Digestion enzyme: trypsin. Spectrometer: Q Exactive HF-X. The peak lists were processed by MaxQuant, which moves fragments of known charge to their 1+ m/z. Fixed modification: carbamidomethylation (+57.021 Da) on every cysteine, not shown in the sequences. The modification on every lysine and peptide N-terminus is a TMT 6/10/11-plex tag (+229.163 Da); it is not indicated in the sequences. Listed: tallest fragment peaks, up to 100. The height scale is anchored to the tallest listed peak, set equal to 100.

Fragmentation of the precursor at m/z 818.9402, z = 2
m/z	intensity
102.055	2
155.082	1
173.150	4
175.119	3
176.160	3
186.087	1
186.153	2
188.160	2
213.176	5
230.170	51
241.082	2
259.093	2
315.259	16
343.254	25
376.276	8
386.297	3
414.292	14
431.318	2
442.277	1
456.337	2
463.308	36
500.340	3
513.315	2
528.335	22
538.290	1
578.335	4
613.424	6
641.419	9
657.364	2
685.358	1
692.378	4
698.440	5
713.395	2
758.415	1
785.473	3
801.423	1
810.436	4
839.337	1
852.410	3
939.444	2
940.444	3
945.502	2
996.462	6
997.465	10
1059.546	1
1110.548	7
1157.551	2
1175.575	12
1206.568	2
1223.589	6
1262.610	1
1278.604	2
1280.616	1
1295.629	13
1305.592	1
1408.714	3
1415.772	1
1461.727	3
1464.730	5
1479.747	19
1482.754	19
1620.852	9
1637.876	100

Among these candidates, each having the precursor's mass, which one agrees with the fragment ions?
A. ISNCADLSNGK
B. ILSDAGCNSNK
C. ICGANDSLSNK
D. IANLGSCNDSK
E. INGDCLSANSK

It's D: IANLGSCNDSK. How many b and y ions match? 2 for A, 3 for B, 2 for C, 16 for D and 3 for E.

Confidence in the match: 0.99
Fragment matches:
  376.276 y1
  463.308 y2
  578.335 y3
  692.378 y4
  852.410 y5
  939.444 y6
  996.462 y7
  1223.589 y9
  343.254 b1
  414.292 b2
  528.335 b3
  641.419 b4
  698.440 b5
  785.473 b6
  945.502 b7
  1059.546 b8
  1206.568 y9-NH3
  1157.551 b9-NH3
  315.259 a1
  386.297 a2
  500.340 a3
  613.424 a4
  230.170 tag ion